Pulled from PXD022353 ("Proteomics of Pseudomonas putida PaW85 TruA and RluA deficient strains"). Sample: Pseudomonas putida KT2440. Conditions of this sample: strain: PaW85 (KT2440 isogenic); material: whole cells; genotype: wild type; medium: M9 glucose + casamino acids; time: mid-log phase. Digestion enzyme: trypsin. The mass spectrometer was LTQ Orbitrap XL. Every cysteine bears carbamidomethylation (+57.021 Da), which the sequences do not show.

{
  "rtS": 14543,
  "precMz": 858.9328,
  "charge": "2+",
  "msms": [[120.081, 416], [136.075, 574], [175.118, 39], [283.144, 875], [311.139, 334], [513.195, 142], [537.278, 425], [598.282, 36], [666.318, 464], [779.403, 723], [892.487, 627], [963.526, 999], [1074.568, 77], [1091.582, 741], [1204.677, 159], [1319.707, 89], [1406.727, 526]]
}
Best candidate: FYSDLQALLESQFR, near certain
Monoisotopic mass: 1715.8519 Da | Intensity explained: 100% | Protein: Exodeoxyribonuclease III / apurinic/apyrimidinic endodeoxyribonuclease VI (xthA, Q88IV9) | Protein positions: 129-142 | Organism: Pseudomonas putida | Measured neutral mass: 1715.851 Da
Marked peaks: imm(F) (120.081); imm(Y) (136.075); y1 (175.118); a2 (283.144); b2 (311.139); b4 (513.195); y4 (537.278); y5 (666.318); y6 (779.403); y7 (892.487); y8 (963.526); y9-NH3 (1074.568); y9 (1091.582); y10 (1204.677); y11 (1319.707); y12 (1406.727)